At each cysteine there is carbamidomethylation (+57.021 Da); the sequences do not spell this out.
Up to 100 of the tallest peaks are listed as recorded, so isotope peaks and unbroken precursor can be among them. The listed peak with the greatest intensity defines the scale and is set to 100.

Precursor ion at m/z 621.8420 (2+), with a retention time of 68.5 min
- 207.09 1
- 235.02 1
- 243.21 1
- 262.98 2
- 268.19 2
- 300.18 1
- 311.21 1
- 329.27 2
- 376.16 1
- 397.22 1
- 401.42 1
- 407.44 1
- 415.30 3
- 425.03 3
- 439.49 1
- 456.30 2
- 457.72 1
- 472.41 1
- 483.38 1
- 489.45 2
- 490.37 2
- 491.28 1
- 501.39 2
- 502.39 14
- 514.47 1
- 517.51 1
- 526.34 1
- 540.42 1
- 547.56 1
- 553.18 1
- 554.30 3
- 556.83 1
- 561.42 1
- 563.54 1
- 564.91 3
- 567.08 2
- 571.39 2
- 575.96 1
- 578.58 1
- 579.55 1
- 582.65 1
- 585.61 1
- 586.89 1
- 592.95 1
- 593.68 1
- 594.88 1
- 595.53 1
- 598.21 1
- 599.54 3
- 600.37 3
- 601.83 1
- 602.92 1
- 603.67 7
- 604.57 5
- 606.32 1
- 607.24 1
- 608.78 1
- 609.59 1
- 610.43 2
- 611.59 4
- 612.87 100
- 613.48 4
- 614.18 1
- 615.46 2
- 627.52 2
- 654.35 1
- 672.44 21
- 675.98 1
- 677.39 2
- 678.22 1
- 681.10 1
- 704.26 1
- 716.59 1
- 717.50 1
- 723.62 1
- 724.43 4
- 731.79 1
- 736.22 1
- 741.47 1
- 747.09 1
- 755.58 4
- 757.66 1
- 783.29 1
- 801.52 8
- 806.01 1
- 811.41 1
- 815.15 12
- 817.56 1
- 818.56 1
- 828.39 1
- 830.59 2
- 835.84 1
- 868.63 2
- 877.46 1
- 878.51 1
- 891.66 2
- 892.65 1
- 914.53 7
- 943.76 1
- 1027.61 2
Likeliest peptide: QSILEGLSFSR(+6.02), 99%
Modified residues: a heavy SILAC label on R11 | Elemental formula: C48[13C]6H89N15O18 | Error: -1.4 ppm | Bond coverage: 5 of 10 | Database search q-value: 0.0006 | Species: Mus musculus | Neutral mass: 1241.669 Da | Residues whose order the peaks leave open: Q1-I3, G6-L7, F9-R11
Annotation: 415.30 [y3] | 502.39 [y4] | 672.44 [y6] | 801.52 [y7] | 914.53 [y8] | 554.30 [b5-NH3] | 724.43 [b7-NH3] | 612.87 [parent-H2O 2+]

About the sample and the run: Taxon: Mus musculus. Conditions of this sample: strain: TtT/GF; material: cultured cells; silac mix: vehicle (light) and SB431542 TGFβ receptor I inhibitor (heavy); fraction: fraction 8. Protease: trypsin. What were the spectra measured on? LTQ Orbitrap. Expect fragment mass errors of up to 0.5 m/z.